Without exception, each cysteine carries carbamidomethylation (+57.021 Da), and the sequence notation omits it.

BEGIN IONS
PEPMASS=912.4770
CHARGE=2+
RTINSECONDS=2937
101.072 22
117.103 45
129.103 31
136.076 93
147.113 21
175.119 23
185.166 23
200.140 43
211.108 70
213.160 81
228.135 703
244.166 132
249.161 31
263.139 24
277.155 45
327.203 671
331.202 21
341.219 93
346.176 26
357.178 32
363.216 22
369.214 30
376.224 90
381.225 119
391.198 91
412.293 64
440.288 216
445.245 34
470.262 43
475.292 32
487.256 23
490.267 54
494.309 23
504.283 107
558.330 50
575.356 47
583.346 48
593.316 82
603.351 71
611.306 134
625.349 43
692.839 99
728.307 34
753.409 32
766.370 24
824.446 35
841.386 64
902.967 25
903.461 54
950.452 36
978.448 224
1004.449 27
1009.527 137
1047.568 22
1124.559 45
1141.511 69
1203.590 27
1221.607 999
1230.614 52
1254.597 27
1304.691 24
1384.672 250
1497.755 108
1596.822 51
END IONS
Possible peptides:
- VQVLYPDGQAQMIHPK [99%]
PTMs: none
Elemental formula: C82H130N22O23S
Precursor error: -0.3 ppm
Matched intensity: 78%
Bonds covered: 13 of 15
Source protein: Integrator complex subunit 4 (INTS4, Q96HW7)
Organism: Homo sapiens
Annotated peaks: imm. Q = 101.072, y1-H2O = 129.103, imm. Y = 136.076, y1 = 147.113, int. VL-CO = 185.166, a2 = 200.140, b2-NH3 = 211.108, int. VL = 213.160, b2 = 228.135, y2 = 244.166, int. LY-CO = 249.161, int. LY = 277.155, b3 = 327.203, int. QVL = 341.219, y3-H2O = 363.216, int. VLY = 376.224, y3 = 381.225, a4 = 412.293, b4 = 440.288, y4 = 494.309, int. QVLY = 504.283, a5 = 575.356, b5 = 603.351, y11 2+ = 611.306, y5 = 625.349, y12 2+ = 692.839, y6 = 753.409, y7 = 824.446, y9 = 1009.527, y10 = 1124.559, y11-H2O = 1203.590, y11 = 1221.607, y12 = 1384.672, y13 = 1497.755, y14 = 1596.822

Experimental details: Source species: Homo sapiens. Recorded for this sample: material: bladder tissue; method: LC-MS/MS, Q Exactive HF. The digestion used trypsin. The technique used to fragment the peptides was HCD.